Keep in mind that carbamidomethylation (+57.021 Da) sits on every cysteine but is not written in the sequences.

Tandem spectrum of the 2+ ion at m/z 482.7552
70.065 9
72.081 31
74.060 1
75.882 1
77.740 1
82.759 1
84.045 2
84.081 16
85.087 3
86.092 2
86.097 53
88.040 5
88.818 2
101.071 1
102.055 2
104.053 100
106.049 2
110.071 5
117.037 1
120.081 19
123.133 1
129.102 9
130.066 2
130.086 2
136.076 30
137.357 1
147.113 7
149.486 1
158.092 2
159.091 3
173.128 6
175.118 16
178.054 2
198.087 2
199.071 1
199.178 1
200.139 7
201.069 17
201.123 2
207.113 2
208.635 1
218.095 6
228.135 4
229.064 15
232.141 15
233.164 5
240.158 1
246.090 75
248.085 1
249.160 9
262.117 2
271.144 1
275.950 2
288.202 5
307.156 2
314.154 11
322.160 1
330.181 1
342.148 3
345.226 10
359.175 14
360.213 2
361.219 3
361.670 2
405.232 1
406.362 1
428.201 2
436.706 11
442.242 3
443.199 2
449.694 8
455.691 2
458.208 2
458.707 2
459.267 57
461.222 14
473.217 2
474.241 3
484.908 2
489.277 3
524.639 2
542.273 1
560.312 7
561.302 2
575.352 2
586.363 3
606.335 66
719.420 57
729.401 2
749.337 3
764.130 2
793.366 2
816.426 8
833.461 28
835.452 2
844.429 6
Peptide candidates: {"MNLFNLGR": "secure, 99%"}
Formula: C42H69N13O11S
Matched intensity: 64%
Backbone bonds with an ion: 7 of 7
Species: Synechocystis sp.
Stretches of unproven order: none
Peak annotations:
175.118 y1
232.141 y2
345.226 y3
459.267 y4
606.335 y5
719.420 y6
360.213 y6^2+
833.461 y7
246.090 b2
359.175 b3
158.092 y1-17
442.242 y4-17
229.064 b2-17
342.148 b3-17
218.095 a2
474.241 precursor-17^2+
200.139 int(NL-28)
228.135 int(NL)
262.117 int(FN)
86.097 imm. L/I
104.053 imm. M
120.081 imm. F

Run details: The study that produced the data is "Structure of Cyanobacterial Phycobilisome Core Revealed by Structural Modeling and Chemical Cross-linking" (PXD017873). The sample derives from Synechocystis sp. PCC 6803 substr. GT-S. Recorded for this sample: treatment: BS3 chemical cross-linking. Proteolysis was carried out with trypsin. Run on Q Exactive HF.